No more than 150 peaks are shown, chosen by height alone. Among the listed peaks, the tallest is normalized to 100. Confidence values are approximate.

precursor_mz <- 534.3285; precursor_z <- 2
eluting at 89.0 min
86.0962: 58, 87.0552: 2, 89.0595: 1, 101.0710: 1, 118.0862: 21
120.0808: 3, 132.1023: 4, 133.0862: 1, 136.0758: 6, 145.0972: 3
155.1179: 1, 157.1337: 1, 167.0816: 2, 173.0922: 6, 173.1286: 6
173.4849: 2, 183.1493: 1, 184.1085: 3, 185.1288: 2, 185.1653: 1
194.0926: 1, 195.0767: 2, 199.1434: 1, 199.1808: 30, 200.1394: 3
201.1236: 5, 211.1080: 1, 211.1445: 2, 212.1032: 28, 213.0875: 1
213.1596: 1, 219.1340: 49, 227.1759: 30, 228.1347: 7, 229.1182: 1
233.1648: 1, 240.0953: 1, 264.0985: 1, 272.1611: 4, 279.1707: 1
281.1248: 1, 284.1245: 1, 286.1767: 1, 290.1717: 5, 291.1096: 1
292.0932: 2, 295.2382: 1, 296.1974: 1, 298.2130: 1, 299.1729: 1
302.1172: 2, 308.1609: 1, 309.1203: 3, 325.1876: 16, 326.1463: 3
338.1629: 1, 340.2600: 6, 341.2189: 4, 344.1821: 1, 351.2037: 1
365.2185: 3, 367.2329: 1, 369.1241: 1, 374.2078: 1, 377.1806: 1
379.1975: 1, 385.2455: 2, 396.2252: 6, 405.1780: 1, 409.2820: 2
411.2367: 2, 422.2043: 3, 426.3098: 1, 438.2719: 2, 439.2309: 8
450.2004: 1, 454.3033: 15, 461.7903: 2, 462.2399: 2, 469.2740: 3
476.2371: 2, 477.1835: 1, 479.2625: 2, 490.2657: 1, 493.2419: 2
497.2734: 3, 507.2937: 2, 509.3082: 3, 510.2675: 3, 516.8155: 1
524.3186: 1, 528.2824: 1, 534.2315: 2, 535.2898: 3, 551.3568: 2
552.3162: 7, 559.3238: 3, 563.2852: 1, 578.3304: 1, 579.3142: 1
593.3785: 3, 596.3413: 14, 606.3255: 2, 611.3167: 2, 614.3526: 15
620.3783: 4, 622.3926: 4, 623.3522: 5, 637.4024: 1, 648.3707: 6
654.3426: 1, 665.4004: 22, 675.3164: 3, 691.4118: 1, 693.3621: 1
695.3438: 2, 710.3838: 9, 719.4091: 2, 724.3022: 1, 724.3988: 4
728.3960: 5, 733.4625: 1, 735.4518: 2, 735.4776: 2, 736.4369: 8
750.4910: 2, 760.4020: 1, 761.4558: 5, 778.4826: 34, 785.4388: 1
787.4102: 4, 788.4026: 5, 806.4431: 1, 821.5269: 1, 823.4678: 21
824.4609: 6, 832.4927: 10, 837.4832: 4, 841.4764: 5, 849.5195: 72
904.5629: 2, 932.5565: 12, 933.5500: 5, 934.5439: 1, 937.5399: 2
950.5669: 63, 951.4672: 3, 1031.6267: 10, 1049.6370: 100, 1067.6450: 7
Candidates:
  LLINPNIATV, secure
Modifications: none; Formula: C49H86N12O14; Precursor mass error: +3.6 ppm; Share of listed intensity explained: 67%; Bonds covered: 8 of 9; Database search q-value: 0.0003; Source protein: Multifunctional protein CAD (CAD, P27708); Species: Homo sapiens; Measured neutral mass: 1066.642 Da; Order not fixed by the main ion series: none
Identified fragments:
m/z 86.0962: imm. L/I
m/z 87.0552: imm. N
m/z 118.0862: y1+
m/z 145.0972: internal AT-CO
m/z 157.1337: internal IA-CO
m/z 173.0922: internal AT
m/z 184.1085: internal NP-CO
m/z 185.1288: internal IA
m/z 199.1808: a2+
m/z 200.1394: internal IN-CO
m/z 201.1236: y2-H2O+
m/z 212.1032: internal NP
m/z 219.1340: y2+
m/z 227.1759: b2+
m/z 228.1347: internal IN
m/z 272.1611: y3-H2O+
m/z 286.1767: internal IAT
m/z 290.1717: y3+
m/z 299.1729: internal NIA
m/z 325.1876: internal INP
m/z 326.1463: internal NPN
m/z 340.2600: b3+
m/z 341.2189: internal LIN
m/z 385.2455: y4-H2O+
m/z 396.2252: internal PNIA
m/z 426.3098: a4+
m/z 438.2719: internal LINP
m/z 439.2309: internal INPN
m/z 454.3033: b4+
m/z 497.2734: internal PNIAT
m/z 551.3568: b5+
m/z 596.3413: y6-H2O+
m/z 614.3526: y6+
m/z 637.4024: a6+
m/z 648.3707: b6-NH3+
m/z 665.4004: b6+
m/z 710.3838: y7-H2O+
m/z 728.3960: y7+
m/z 750.4910: a7+
m/z 761.4558: b7-NH3+
m/z 778.4826: b7+
m/z 821.5269: a8+
m/z 823.4678: y8-H2O+
m/z 832.4927: b8-NH3+
m/z 841.4764: y8+
m/z 849.5195: b8+
m/z 932.5565: b9-H2O+
m/z 937.5399: y9-NH3+
m/z 950.5669: b9+
m/z 1067.6450: prec+
Another precursor seems to contribute: PLYPGM(+15.99)LYV (2+, m/z 534.78): b2+ 211.1445, b3+ 374.2078, b5+ 528.2824, b6+ 675.3164, y6+ 695.3438, b7+ 788.4026, b8+ 951.4672

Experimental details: The sample originates from Homo sapiens. The peptides under study were measured in the absence of a protease digestion step. Mass spectrometer used: Orbitrap Fusion.